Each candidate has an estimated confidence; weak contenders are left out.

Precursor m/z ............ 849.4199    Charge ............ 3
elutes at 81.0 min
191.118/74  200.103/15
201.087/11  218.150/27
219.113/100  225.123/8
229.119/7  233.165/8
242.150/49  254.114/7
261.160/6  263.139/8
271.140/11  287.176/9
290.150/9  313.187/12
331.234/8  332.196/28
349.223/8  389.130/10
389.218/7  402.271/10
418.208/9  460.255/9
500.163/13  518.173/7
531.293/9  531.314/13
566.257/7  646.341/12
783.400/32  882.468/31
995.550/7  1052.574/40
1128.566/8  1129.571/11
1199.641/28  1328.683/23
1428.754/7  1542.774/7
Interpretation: AFIQAAEGTDDVEFGIVHDEALAK, confident, 99%
Modified residues: none
Matched intensity: 84%
Cleavages seen: 16 of 23
Precursor neutral mass: 2545.238 Da
Residues the ladder does not order: A1-F2, A6-D10, D11-V12, A23-K24
Peaks accounted for:
m/z 219.113: b2
m/z 191.118: a2
m/z 242.150: internal-IQ
m/z 1052.574: y10
m/z 783.400: y7
m/z 882.468: y8
m/z 1199.641: y11
m/z 332.196: b3
m/z 218.150: y2
m/z 1328.683: y12
m/z 200.103: internal-QA
m/z 531.314: y5
m/z 646.341: y6
m/z 313.187: internal-IQA
m/z 201.087: internal-AE
m/z 271.140: internal-QAA
m/z 402.271: y4
m/z 389.130: internal-GTDD
m/z 460.255: b4
m/z 531.293: b5
m/z 331.234: y3
m/z 233.165: internal-FI-28
m/z 995.550: y9
m/z 389.218: internal-FIQ
m/z 1542.774: y14
m/z 229.119: internal-VE
m/z 261.160: internal-FI

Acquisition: The enzyme used for digestion was trypsin. The experiment used Q Exactive as its mass spectrometer.